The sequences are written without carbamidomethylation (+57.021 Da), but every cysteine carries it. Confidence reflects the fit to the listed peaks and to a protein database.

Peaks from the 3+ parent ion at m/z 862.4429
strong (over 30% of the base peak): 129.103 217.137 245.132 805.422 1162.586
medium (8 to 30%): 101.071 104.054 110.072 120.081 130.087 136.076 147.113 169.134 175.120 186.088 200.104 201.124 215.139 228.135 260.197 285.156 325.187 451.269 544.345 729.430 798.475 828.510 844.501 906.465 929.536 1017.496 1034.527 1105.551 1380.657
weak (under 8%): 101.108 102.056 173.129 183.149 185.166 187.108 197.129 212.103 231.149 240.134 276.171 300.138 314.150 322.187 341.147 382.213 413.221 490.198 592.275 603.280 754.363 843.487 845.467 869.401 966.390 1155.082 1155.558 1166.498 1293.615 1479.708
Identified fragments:
mz,ion
147.113,y1
260.197,y2
544.345,y5
729.430,y7
828.510,y8
929.536,y9
1155.558,y21(2+)
276.171,b2
129.103,y1-H2O
130.087,y1-NH3
101.108,a1
101.071,immonium Q
102.056,immonium E
120.081,immonium F
136.076,immonium Y
Call: KFDASYDRGEP[+15.9949]LNFTVGQGQVIK 30%

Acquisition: Sample origin: Neurospora crassa. Sample details: strain: FGSC 2489; genotype: wild type; medium: Vogel's salts, pre-grown on 2% sucrose; treatment: D-galacturonic acid + L-rhamnose; dose: 1 mM each; time: 2 minute. The proteins had been digested by trypsin. Analysis was carried out on Q Exactive.